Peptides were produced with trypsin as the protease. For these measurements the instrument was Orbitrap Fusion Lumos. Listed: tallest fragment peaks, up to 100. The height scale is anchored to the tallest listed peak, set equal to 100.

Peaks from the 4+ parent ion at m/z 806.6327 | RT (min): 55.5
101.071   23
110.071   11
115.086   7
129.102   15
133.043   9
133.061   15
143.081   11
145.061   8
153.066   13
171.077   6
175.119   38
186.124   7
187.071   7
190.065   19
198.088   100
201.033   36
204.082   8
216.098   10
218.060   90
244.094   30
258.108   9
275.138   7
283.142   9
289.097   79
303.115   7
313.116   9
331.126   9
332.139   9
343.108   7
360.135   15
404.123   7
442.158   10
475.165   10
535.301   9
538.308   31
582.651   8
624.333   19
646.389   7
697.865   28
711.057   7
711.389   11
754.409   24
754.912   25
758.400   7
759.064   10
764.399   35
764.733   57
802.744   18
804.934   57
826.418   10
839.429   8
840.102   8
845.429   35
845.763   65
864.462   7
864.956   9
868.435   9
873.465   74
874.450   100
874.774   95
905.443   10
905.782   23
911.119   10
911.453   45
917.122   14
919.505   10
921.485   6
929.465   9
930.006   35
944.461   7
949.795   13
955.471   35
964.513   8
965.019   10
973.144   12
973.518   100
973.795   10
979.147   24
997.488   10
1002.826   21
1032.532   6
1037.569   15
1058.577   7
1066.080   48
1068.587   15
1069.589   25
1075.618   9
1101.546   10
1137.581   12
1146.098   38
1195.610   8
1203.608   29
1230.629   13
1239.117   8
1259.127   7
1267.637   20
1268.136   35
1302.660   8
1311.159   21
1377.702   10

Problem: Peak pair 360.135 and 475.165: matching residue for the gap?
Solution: The spacing comes out at 115.030. That corresponds to aspartate (D), residue mass 115.027.

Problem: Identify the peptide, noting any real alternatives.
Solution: GC[Carbamidomethyl]AADQSGADC[Carbamidomethyl]GKSLHTLFGDRLC[Carbamidomethyl]TVASLR
Estimated confidence: 99%

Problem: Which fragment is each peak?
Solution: 874.450 = y24+++, 973.518 = y17++, 198.088 = internal QS-H2O, 218.060 = b2, 289.097 = b3, 873.465 = y15++, 845.763 = y23+++ 13C, 804.934 = y14++, 764.733 = y20+++ 13C, 1066.080 = y19++, 1146.098 = y20++, 175.119 = y1, 955.471 = y26+++, 1268.136 = y23++ 13C, 845.429 = y23+++, 930.006 = y16++, 764.399 = y20+++, 538.308 = y9++, 244.094 = internal DQ, 1203.608 = y21++, 697.865 = y12++, 754.912 = y13++ 13C, 754.409 = y13++, 979.147 = y27+++, 101.071 = Imm-Q, 1311.159 = y24++, 1002.826 = y28+++, 1267.637 = y23++, 190.065 = a2, 624.333 = y11++, 802.744 = y21+++, 360.135 = b4, 1037.569 = y18++, 917.122 = y25+++, 1230.629 = y11-NH3, 1137.581 = y20-NH3++, 711.389 = y19+++ 13C, 110.071 = Imm-H, 143.081 = internal AA, 826.418 = y22+++, 216.098 = internal QS, 965.019 = y17-NH3++, 475.165 = b5, 1377.702 = y12-NH3, 919.505 = y8, 331.126 = internal DQS, 258.108 = internal AAD, 864.956 = y15-NH3++, 332.139 = a4, 133.043 = Imm-C(cam), 1075.618 = y9, 313.116 = internal DQS-H2O, 145.061 = internal SG, 1239.117 = y22++, 582.651 = y15+++, 964.513 = y17-H2O++, 711.057 = y19+++, 1259.127 = y23-NH3++, 1058.577 = y9-NH3, 187.071 = internal AD, 303.115 = internal C[Carbamidomethyl]AA, 115.086 = internal AA-CO, 864.462 = y15-H2O++, 404.123 = internal GADC[Carbamidomethyl], 186.124 = internal GK, 646.389 = y6, 921.485 = y16-NH3++

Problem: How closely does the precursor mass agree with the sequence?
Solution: The expected m/z is 806.6315, making the error +1.5 ppm.

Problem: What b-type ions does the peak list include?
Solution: b2, b3, b4 and b5.

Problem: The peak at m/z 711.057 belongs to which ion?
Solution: The signal at m/z 711.057 corresponds to y19+++, namely the last 19 residues (GKSLHTLFGDRLCTVASLR), charge 3+.